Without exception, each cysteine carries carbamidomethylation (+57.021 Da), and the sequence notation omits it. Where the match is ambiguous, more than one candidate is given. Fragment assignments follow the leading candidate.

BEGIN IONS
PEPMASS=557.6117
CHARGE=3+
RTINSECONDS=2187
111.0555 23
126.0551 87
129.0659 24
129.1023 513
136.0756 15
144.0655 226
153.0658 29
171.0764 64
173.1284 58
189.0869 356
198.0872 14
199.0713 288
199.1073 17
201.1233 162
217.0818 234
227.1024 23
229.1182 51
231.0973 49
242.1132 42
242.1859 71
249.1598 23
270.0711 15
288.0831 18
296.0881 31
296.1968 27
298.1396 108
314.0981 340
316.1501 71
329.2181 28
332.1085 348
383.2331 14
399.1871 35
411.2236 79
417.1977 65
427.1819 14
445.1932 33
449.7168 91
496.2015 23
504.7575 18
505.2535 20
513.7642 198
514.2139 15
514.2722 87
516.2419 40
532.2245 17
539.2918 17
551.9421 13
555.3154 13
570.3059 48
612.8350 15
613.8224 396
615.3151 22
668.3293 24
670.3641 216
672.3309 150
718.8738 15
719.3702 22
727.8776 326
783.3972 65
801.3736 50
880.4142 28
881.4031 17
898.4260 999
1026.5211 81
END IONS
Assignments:
m/z 231.0973: y2 +PD
m/z 516.2419: y4 +RE
m/z 615.3151: y5 +V
m/z 672.3309: y6 +G
m/z 801.3736: y7 +E
m/z 898.4260: y8 +P
m/z 449.7168: y8^2
m/z 1026.5211: y9 +K
m/z 513.7642: y9^2
m/z 570.3059: y10^2 +I
m/z 613.8224: y11^2 +S
m/z 670.3641: y12^2 +I
m/z 727.8776: y13^2 +D
m/z 217.0818: b2 +DT
m/z 332.1085: b3 +D
m/z 445.1932: b4 +I
m/z 532.2245: b5 +S
m/z 880.4142: y8-H2O
m/z 881.4031: y8-NH3
m/z 504.7575: y9-H2O^2
m/z 505.2535: y9-NH3^2
m/z 718.8738: y13-H2O^2
m/z 719.3702: y13-NH3^2
m/z 199.0713: b2-H2O
m/z 314.0981: b3-H2O
m/z 427.1819: b4-H2O
m/z 514.2139: b5-H2O
m/z 189.0869: a2
m/z 417.1977: a4
m/z 551.9421: parent-NH3^3
m/z 173.1284: int(IS-CO)
m/z 199.1073: int(PE-CO)
m/z 201.1233: int(IS)
m/z 227.1024: int(PE)
m/z 229.1182: int(DI)
m/z 242.1859: int(IK)
m/z 298.1396: int(DIS-H2O)
m/z 316.1501: int(DIS)
m/z 329.2181: int(SIK)
m/z 539.2918: int(PEGVR)
Candidates, best first:
1. DTDISIKPEGVREPD (0.99)
Modified residues: none | Mass error: -1.6 ppm | Bond coverage: 11 of 14 | Order not fixed by the main ion series: D1-T2, R12-E13, P14-D15

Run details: The material is from Homo sapiens. The fragments were produced by HCD.